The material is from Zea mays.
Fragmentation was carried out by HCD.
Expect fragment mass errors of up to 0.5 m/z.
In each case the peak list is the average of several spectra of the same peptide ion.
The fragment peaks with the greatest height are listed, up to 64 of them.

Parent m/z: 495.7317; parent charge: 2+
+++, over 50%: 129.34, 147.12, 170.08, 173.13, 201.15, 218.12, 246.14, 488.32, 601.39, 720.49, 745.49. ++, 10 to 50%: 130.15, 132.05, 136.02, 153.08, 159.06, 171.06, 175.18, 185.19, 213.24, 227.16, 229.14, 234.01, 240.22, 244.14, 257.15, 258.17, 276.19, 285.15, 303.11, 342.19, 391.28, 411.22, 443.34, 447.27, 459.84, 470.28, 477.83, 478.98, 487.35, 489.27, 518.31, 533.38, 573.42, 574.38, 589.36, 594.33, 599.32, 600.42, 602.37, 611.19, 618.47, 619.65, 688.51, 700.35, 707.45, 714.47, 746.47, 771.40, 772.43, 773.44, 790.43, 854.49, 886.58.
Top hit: NMGVTPDEK
Assignment confidence: very strong, 99%
Monoisotopic mass: 989.4488 Da | Source protein: FACT complex subunit SSRP1 (SSRP1, Q9LEF5) | Protein's organism: Zea mays
Fragment annotation:
mz,ion
147.12,y_1
276.19,y_2
391.28,y_3
488.32,y_4
589.36,y_5
688.51,y_6
745.49,y_7
246.14,b_2
303.11,b_3
470.28,y_4-H2O
229.14,b_2-NH3
285.15,b_3-H2O
218.12,a_2
489.27,y_4+i
746.47,y_7+i